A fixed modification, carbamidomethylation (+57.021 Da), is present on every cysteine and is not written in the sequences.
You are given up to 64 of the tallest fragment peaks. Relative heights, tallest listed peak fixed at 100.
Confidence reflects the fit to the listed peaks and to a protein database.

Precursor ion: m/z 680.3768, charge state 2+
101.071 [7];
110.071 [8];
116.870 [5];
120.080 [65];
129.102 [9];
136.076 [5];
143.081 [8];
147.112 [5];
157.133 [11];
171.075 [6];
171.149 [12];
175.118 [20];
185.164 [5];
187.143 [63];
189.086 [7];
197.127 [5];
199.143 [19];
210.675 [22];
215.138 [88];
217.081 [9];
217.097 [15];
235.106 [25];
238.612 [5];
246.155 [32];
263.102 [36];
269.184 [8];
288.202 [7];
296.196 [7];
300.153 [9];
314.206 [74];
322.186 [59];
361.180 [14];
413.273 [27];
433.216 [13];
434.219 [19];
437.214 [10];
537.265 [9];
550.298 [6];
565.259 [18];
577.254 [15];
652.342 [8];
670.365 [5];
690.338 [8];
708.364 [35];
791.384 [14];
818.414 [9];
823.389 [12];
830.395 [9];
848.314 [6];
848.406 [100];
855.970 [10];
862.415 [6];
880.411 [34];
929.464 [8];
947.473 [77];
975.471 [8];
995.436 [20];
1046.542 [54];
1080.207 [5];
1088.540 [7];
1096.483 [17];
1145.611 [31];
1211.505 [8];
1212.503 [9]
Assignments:
y_1 +R: 175.118
y_2 +A: 246.155
y_3 +D: 361.180
y_5 +TD: 577.254
y_6 +I: 690.338
y_7 +T: 791.384
y_8 +G: 848.406
y_9 +V: 947.473
y_10 +V: 1046.542
y_11 +V: 1145.611
b_2 +TI: 215.138
b_3 +V: 314.206
b_4 +V: 413.273
y_8-H2O: 830.395
y_9-H2O: 929.464
b_2-H2O: 197.127
b_3-H2O: 296.196
a_2: 187.143
int(VV-CO): 171.149
int(TD-CO): 189.086
int(VV): 199.143
int(TD): 217.081
First choice: TIVVVGTITDDAR - 99%
Chemical formula: C58H102N16O21
Share of listed intensity explained: 54%
Backbone bonds with an ion: 10 of 12
From protein: 60S ribosomal protein L18-like (LOC116304908, A0A6P8IWZ8)
Residues: 79-91
Observed mass: 1358.739 Da

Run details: The sample analysed here came from Actinia fragacea. The sample: extract: SDT buffer protein extract, trypsin digest. Digestion was done with trypsin. Fragmentation was carried out by HCD, with Q Exactive HF as the instrument.